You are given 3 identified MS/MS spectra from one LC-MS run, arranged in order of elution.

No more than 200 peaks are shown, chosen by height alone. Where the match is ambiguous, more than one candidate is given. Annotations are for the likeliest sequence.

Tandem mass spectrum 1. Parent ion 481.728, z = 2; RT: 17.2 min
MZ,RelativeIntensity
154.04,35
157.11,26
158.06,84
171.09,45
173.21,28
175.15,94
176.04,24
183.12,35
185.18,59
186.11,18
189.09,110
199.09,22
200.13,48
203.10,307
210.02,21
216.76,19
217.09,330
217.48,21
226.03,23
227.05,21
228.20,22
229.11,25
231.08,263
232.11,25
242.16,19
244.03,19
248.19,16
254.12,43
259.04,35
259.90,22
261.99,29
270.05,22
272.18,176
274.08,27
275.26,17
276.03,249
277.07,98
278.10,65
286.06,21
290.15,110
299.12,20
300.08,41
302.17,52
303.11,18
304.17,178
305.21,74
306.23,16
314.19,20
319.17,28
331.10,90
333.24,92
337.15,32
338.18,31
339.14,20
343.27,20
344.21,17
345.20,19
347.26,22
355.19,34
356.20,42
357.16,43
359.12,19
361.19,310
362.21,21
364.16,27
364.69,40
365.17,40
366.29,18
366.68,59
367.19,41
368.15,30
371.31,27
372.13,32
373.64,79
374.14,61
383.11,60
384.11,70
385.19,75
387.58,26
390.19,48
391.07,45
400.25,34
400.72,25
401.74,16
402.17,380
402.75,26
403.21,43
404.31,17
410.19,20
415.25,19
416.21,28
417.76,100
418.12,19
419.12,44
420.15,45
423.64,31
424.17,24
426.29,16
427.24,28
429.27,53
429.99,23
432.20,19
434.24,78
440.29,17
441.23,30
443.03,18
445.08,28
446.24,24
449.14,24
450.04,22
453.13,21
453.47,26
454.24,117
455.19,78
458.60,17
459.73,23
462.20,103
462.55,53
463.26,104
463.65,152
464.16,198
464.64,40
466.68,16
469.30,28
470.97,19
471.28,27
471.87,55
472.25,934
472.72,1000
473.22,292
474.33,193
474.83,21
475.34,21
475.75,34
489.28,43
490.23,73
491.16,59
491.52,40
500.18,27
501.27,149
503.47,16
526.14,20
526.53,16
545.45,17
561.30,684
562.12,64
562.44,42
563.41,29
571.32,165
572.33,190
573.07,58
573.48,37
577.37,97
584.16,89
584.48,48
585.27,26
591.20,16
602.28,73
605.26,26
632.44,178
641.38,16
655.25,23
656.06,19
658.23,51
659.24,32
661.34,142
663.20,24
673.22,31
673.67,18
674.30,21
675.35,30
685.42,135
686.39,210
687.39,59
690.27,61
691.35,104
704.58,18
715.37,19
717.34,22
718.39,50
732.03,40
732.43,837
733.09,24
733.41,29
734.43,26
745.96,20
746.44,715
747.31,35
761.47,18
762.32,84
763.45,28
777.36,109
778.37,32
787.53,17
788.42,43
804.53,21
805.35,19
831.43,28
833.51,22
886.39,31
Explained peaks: 472.72 precursor-H2O++ | 746.44 y7 | 561.30 y5 | 402.17 b4 | 217.09 b2 | 361.19 y3 | 474.33 y4 | 632.44 y6 | 272.18 y2-H2O or y5-H2O++ | 290.15 y2 | 189.09 a2 | 175.15 y1 | 331.10 b3 | 158.06 y1-NH3 | 385.19 b4-NH3 | 602.28 b6 | 562.12 y5 isotope | 489.28 b5 | 788.42 b8 | 747.31 y7 isotope | 199.09 b2-H2O | 362.21 y3 isotope
Assignment: SENASLADR, probability 0.99

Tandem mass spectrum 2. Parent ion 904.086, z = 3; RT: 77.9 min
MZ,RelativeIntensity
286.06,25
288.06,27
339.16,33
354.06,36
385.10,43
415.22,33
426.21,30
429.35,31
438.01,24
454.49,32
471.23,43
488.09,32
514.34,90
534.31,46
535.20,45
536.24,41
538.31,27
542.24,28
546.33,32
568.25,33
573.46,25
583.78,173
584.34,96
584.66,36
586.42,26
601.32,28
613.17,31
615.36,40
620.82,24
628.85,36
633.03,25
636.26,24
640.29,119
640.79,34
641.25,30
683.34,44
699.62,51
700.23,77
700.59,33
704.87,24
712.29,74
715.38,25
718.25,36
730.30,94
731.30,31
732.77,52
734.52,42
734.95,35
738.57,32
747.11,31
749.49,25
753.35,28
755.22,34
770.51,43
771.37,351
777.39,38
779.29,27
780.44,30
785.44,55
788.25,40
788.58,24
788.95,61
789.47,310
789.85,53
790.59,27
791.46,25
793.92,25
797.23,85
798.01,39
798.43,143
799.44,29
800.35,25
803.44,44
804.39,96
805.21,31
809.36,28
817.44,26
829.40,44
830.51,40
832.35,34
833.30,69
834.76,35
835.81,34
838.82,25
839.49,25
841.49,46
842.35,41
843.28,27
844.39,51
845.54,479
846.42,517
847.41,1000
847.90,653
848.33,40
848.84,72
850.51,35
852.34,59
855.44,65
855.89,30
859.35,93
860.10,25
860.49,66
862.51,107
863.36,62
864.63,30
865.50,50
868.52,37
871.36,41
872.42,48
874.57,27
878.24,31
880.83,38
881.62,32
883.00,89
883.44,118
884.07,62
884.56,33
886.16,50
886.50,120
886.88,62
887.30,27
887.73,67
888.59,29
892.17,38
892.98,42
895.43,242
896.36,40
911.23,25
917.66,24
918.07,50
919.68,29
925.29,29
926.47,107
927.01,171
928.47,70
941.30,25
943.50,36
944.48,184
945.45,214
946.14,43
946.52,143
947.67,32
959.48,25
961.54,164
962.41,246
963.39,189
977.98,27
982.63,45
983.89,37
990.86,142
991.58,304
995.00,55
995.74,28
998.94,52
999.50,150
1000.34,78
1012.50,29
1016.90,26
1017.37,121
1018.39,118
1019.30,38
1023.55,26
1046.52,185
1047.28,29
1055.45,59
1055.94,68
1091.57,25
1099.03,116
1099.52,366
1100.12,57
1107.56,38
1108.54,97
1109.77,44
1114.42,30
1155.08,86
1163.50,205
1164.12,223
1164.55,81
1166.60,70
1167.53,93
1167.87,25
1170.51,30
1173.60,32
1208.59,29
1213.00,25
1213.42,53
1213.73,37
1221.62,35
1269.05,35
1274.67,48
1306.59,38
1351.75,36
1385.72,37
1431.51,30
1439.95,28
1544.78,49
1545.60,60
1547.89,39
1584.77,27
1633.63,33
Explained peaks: 847.41 y16++ | 1163.50 y22++ | 1046.52 y20-H2O++ | 583.78 y11++ | 999.50 b10-H2O | 990.86 y19++ | 1017.37 b10 | 640.29 y12++ | 1099.03 y21++ | 926.47 y18++ | 804.39 y7 | 730.30 b7 | 859.35 b8 | 514.34 b5 | 883.00 y17++ | 1000.34 b10-H2O isotope | 1166.60 y11 | 805.21 y7 isotope | 731.30 b7 isotope | 1431.51 b14 | 1114.42 b11 | 1012.50 y9 | 601.32 b6 | 286.06 b3
Assignment: VDAVESEESAPEGMLPGAHSTAQELR, probability 0.99

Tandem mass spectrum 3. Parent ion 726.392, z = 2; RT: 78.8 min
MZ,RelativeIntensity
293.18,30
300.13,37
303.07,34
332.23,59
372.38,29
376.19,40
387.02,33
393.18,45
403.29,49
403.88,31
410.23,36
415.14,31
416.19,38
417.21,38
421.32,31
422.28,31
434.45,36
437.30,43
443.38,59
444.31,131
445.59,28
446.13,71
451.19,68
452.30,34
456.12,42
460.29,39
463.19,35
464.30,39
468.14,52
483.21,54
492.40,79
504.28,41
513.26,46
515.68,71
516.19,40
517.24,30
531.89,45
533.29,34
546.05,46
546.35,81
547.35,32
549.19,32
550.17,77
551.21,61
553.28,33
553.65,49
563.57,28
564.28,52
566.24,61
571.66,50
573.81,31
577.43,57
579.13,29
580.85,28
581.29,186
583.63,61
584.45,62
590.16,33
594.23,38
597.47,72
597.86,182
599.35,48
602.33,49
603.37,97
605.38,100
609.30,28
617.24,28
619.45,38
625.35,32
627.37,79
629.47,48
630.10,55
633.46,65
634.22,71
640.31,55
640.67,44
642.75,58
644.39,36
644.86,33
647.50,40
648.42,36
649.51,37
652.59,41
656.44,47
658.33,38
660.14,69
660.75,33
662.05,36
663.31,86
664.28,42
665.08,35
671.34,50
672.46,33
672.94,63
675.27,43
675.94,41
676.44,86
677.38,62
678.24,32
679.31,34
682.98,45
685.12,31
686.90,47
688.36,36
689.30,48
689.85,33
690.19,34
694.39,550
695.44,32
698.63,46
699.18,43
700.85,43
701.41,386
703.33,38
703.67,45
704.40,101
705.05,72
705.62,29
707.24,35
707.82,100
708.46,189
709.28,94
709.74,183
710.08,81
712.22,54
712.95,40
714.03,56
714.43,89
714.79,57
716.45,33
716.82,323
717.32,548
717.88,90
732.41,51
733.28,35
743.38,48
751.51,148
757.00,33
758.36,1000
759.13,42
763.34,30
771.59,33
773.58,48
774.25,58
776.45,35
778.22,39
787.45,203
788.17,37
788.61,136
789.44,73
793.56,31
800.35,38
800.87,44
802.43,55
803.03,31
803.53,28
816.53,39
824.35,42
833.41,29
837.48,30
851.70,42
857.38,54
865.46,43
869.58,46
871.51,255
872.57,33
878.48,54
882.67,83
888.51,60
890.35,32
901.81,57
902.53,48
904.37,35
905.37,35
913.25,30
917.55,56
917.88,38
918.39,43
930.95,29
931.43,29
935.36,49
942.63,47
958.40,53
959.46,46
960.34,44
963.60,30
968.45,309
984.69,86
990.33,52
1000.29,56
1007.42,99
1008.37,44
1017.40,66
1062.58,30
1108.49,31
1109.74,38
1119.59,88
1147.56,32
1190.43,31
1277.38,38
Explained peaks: 758.36 y7 | 694.39 b7 | 717.32 precursor-H2O++ | 701.41 y6 | 871.51 y8 | 581.29 b6 | 597.86 y11++ | 751.51 b8 | 676.44 b7-H2O | 984.69 y9 | 917.55 b10-H2O | 403.29 y3 | 872.57 y8 isotope | 695.44 b7 isotope
Assignment: ADAPLLLGPSNVER, probability 0.99

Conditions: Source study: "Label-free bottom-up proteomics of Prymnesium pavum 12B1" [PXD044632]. Sample: Prymnesium parvum. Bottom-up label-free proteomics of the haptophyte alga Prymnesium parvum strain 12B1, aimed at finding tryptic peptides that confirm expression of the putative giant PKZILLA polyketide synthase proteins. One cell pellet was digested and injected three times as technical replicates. Sample details: strain: 12B1; material: lyophilized cell pellet; extract: tryptic peptides (urea/SDS lysate). Enzyme used for proteolysis: trypsin. These are CID spectra acquired on Orbitrap Fusion. Expect fragment mass errors of up to 0.5 m/z.